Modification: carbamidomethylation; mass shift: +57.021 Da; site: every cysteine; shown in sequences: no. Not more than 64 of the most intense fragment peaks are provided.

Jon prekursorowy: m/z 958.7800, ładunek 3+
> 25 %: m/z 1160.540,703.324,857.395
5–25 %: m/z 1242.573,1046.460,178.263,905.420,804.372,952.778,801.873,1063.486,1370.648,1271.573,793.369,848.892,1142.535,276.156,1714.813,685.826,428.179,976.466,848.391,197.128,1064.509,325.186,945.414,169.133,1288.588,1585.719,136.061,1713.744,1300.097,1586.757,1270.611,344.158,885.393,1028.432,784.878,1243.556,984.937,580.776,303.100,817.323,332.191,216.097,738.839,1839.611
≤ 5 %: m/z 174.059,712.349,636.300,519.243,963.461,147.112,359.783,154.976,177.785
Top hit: MEEGGRDK[+43.0058]TPVQSQQPSATTPSGADEK
P(correct): 15%
Close rivals: [+43.0058]-MEEGGRDKTPVQSQQPSATTPSGADEK (15%); none of these (70%)
The doubt is over which residue is modified.
Neutral mass: 2873.318 Da
Fragment matches for the first candidate:
y1	147.112
internal PV-CO	169.133
internal PV	197.128
internal QS	216.097
y2	276.156
internal PVQ	325.186
internal QSQ	344.158
internal PSGAD	428.179
y5	519.243
y12²⁺	580.776
y13-NH3²⁺	636.300
y7	703.324
y8	804.372
b15-H2O²⁺	848.892
y17-NH3²⁺	857.395
y9	905.420
prec-H2O³⁺	952.778
y10	976.466
y11-NH3	1046.460
y11	1063.486
y12-H2O	1142.535
y12	1160.540
b24²⁺	1242.573
b11	1243.556
y13-H2O	1270.611
y13-NH3	1271.573
y13	1288.588
b25²⁺	1300.097

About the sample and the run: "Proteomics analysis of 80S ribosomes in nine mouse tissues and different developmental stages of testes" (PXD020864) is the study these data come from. Origin (species): Mus musculus. Experimental condition: material: kidney; time: adult; extract: 80S ribosome (monosome) proteins. The peptides come from proteins digested with trypsin. Which instrument and fragmentation? Orbitrap Fusion Lumos and HCD.